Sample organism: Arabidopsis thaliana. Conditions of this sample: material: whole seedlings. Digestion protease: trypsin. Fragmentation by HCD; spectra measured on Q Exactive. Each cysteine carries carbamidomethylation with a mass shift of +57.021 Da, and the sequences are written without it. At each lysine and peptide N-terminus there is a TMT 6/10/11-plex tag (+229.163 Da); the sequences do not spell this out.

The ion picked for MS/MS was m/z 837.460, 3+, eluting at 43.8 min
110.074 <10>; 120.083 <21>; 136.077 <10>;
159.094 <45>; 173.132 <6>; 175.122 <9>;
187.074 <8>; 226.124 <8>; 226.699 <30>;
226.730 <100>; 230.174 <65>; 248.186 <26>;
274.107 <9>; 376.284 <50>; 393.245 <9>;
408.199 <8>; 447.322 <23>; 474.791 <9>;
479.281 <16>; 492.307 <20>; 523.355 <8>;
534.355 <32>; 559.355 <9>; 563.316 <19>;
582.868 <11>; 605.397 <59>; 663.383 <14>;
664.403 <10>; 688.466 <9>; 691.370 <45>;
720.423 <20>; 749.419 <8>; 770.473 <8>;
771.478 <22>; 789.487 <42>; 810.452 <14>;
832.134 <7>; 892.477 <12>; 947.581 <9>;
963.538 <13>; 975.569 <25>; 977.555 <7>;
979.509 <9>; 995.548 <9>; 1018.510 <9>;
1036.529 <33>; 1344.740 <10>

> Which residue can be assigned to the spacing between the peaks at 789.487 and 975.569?
That is a gap of 186.082, so it matches tryptophan (W) (residue mass 186.079).

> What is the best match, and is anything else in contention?
YVLPSWLGESIGSGDGESAK (99%)

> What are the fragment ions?
376.28 y1 | 447.32 y2 | 534.36 y3 | 720.42 y5 | 892.48 y7 | 979.51 y8 | 1036.53 y9 | 393.25 b1 | 492.31 b2 | 605.40 b3 | 789.49 b5 | 975.57 b6 | 1018.51 y9-H2O | 771.48 b5-H2O | 947.58 a6 | 187.07 int. GE | 274.11 int. GES | 136.08 imm Y | 159.09 imm W | 230.17 intact tag

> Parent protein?
Anaphase-promoting complex subunit 1 (APC1, Q9FFF9), residues 396 to 415; it is shared, with other genes numbering 3.

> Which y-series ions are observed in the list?
y1, y2, y3, y5, y7, y8 and y9.

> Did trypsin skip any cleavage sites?
No missed sites.

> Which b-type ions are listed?
b1, b2, b3, b5 and b6.